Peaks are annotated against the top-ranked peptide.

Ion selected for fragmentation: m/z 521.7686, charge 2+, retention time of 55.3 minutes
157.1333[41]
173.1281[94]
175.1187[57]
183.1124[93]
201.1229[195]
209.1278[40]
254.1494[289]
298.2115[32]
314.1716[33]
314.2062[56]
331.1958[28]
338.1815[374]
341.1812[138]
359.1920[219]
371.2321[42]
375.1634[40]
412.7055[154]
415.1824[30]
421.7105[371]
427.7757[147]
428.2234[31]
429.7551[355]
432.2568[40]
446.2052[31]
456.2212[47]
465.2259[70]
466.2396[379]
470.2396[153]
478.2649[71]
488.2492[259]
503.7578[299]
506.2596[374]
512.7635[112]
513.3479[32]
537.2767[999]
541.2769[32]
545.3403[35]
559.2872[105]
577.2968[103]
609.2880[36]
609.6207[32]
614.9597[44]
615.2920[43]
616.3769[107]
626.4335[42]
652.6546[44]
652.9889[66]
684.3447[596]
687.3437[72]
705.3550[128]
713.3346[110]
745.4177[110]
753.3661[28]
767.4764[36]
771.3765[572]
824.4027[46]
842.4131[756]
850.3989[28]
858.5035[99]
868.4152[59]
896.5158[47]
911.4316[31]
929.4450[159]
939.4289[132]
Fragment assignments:
y1 +R 175.1187
y2 +Y 338.1815
y3 +Q 466.2396
y4 +A 537.2767
y5 +F 684.3447
y6 +S 771.3765
y7 +A 842.4131
y7++ 421.7105
y8 +S 929.4450
y8++ 465.2259
b2 +LS 201.1229
b4 +AS 359.1920
b5 +F 506.2596
b6 +A 577.2968
b7 +Q 705.3550
b8 +Y 868.4152
y6-H2O 753.3661
y7-H2O 824.4027
y7-H2O++ 412.7055
y8-H2O 911.4316
y8-H2O++ 456.2212
b2-H2O 183.1124
b3-H2O 254.1494
b4-H2O 341.1812
b5-H2O 488.2492
b6-H2O 559.2872
b7-H2O 687.3437
a2 173.1281
a4 331.1958
a5 478.2649
precursor-H2O++ 512.7635
Putative peptide: LSASFAQYR
Reliability: confident
Backbone bonds with an ion: 8 of 8
Precursor neutral mass: 1041.523 Da
Order not fixed by the main ion series: none

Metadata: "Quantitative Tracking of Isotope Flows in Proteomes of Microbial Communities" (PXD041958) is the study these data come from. Sample conditions: organism: acid mine drainage microbial community; material: biofilm; time: time point 0; setting: laboratory bioreactor, 40 °C, aerobic. Proteins were digested with trypsin. Fragmentation: CID; instrument: LTQ Orbitrap Velos.